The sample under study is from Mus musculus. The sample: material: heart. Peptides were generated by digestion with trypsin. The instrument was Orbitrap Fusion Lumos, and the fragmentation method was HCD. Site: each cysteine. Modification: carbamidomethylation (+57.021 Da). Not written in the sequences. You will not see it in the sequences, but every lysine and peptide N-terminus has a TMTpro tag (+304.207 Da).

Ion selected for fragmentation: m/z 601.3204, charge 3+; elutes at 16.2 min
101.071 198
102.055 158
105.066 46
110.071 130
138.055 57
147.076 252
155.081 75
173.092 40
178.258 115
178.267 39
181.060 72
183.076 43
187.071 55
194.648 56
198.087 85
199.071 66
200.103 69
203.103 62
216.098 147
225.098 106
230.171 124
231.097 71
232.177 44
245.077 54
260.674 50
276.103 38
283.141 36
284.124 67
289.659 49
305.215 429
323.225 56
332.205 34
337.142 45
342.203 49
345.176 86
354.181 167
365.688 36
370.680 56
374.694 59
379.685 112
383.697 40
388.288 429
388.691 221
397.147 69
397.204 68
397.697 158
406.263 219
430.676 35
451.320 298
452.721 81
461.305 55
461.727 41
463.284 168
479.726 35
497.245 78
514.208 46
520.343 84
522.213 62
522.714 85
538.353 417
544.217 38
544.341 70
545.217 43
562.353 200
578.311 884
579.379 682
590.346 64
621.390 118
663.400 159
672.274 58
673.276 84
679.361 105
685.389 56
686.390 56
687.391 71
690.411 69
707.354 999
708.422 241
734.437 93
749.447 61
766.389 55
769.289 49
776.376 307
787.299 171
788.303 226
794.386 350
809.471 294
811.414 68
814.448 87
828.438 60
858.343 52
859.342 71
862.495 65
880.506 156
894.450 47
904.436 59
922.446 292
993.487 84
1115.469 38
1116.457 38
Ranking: {"TGDESQATEKQ": "near certain"}
Chemical formula: C62[13C]14H126N16[15N]4O29
Calculated mass: 1800.9351 Da
Share of listed intensity explained: 56%
Bonds covered: 10 of 10
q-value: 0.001
Protein's organism: Mus musculus
Precursor neutral mass: 1800.939 Da
Fragment matches: 101.071 imm. Q, 102.055 imm. E, 147.076 y1, 155.081 AT-H2O internal, 173.092 AT internal, 198.087 SQ-H2O internal, 200.103 QA internal, 203.103 TE-CO internal, 216.098 SQ internal, 231.097 TE internal, 245.077 DE internal, 305.215 tag ion, 406.263 b1, 463.284 b2, 562.353 y2-NH3, 578.311 b3, 579.379 y2, 663.400 TEK internal, 679.361 a4, 690.411 y3-H2O, 707.354 b4, 708.422 y3, 734.437 ATEK internal, 766.389 a5, 776.376 b5-H2O, 794.386 b5, 809.471 y4, 828.438 b10(2+), 862.495 y5-H2O, 880.506 y5, 894.450 a6, 904.436 b6-H2O, 922.446 b6, 993.487 b7